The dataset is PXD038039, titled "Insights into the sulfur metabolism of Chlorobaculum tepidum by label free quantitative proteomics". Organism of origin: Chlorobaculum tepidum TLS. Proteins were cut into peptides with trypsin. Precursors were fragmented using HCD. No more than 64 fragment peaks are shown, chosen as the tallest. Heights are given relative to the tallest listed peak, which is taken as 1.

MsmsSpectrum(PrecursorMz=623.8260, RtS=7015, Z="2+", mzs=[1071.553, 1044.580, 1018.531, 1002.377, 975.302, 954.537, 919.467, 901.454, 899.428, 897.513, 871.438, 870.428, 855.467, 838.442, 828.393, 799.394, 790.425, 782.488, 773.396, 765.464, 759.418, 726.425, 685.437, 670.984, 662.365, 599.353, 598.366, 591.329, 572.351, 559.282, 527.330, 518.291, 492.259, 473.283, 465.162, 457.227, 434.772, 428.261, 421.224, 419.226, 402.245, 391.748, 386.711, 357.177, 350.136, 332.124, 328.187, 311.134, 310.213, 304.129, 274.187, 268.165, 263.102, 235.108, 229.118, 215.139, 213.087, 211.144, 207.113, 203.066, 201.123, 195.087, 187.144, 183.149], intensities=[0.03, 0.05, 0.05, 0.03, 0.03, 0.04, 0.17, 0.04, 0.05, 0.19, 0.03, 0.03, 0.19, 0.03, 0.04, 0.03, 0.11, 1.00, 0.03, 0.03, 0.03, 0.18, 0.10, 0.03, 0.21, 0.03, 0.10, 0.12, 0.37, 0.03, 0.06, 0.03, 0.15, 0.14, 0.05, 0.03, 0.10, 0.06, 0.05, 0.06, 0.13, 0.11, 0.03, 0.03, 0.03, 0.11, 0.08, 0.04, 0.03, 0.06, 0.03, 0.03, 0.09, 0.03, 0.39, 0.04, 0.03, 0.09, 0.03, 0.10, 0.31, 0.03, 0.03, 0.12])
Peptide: DLVEQAVAM(+15.99)VR
Confidence: 0.99
Competing matches: -
Modifications: oxidation on M9; Monoisotopic mass: 1245.6387 Da; Precursor mass error: -1.0 ppm; Backbone bonds with an ion: 8 of 10; From protein: ATP-dependent protease ATPase subunit HslU (hslU, Q8KD63); Position in protein: 118-128; Protein's organism: Chlorobaculum tepidum; Neutral mass: 1245.637 Da; Order taken from the database: D1-L2, V10-R11
Fragment annotation:
* 201.123 = a(2)
* 229.118 = b(2)
* 274.187 = y(2)
* 328.187 = b(3)
* 357.177 = int. VEQ
* 421.224 = y(3)
* 428.261 = y(4)-CH4SO
* 457.227 = b(4)
* 492.259 = y(4)
* 527.330 = y(5)-CH4SO
* 591.329 = y(5)
* 598.366 = y(6)-CH4SO
* 662.365 = y(6)
* 726.425 = y(7)-CH4SO
* 773.396 = y(7)-NH3
* 790.425 = y(7)
* 855.467 = y(8)-CH4SO
* 901.454 = y(8)-H2O
* 919.467 = y(8)
* 954.537 = y(9)-CH4SO
* 1018.531 = y(9)
Another precursor seems to contribute: DSFDPIVAGGIR (2+), giving b(2) 203.066, b(3) 350.136, y(4) 402.245, b(4) 465.162, y(5) 473.283, y(6) 572.351, y(7) 685.437, y(8) 782.488, y(9) 897.513, y(10) 1044.580